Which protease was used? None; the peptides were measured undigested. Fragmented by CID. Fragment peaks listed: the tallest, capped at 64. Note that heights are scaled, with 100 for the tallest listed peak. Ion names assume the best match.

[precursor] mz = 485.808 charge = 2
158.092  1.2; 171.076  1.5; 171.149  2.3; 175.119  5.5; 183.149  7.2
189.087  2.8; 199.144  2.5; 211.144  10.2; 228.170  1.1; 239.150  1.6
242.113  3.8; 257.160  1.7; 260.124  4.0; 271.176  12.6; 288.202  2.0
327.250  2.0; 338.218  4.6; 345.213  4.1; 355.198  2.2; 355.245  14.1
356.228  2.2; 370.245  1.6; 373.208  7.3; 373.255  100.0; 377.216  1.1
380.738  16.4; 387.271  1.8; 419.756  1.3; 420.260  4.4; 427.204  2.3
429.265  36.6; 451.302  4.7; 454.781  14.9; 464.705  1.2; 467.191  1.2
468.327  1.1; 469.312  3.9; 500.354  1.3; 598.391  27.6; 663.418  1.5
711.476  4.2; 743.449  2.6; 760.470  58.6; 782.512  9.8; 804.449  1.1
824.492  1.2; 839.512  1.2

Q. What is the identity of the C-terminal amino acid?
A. It is leucine or isoleucine (L/I).

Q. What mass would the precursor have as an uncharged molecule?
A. Mass (neutral) 969.601 Da, computed as (m/z − 1.00728) × 2.

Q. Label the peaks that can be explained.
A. 387.271 -> y3, 500.354 -> y4, 663.418 -> y5, 760.470 -> y6, 380.738 -> y6++, 429.265 -> y7++, 211.144 -> b2, 839.512 -> b7, 420.260 -> b7++, 370.245 -> y3-NH3, 743.449 -> y6-NH3, 183.149 -> a2

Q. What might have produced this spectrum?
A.
  LPPYLRVI, probability 0.98
Likely co-fragmented peptide: TSALPIIQK, charge 2, m/z 485.80; its peaks: 189.087 -> b2, 260.124 -> b3, 373.208 -> b4, 598.391 -> y5, 711.476 -> y6, 782.512 -> y7